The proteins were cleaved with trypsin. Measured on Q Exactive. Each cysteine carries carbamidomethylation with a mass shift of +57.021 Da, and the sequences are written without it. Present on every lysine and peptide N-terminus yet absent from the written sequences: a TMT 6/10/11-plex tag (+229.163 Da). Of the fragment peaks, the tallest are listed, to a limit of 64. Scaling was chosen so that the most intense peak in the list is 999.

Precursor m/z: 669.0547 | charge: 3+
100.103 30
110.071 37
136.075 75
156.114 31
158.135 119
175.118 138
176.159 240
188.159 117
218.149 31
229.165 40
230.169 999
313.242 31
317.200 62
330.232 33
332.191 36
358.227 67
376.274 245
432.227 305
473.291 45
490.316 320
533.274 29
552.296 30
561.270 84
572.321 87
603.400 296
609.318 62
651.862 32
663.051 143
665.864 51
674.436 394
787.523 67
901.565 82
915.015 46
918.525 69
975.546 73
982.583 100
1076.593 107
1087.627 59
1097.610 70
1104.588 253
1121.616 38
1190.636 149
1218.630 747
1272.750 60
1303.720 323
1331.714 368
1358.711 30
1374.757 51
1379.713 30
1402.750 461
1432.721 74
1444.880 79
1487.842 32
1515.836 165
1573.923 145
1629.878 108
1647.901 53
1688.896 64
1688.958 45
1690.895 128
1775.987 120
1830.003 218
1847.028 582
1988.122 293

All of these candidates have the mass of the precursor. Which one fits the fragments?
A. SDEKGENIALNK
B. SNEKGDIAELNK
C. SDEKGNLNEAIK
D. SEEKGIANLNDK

A, SDEKGENIALNK. The b and y ions that match come to 21 for A, 8 for B, 11 for C and 4 for D.

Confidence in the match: confident
Annotation: whole tag (230.169), b1 (317.200), y1 (376.274), b2 (432.227), y2-NH3 (473.291), y2 (490.316), a3 (533.274), b3 (561.270), y3 (603.400), parent-H2O+++ (663.051), y4 (674.436), y5 (787.523), y6 (901.565), b4 (918.525), b5 (975.546), a6 (1076.593), y8 (1087.627), b6 (1104.588), a7 (1190.636), b7 (1218.630), a8 (1303.720), b8 (1331.714), a9 (1374.757), b9 (1402.750), y9 (1444.880), a10 (1487.842), b10 (1515.836), y10 (1573.923), b11 (1629.878), y11 (1688.958)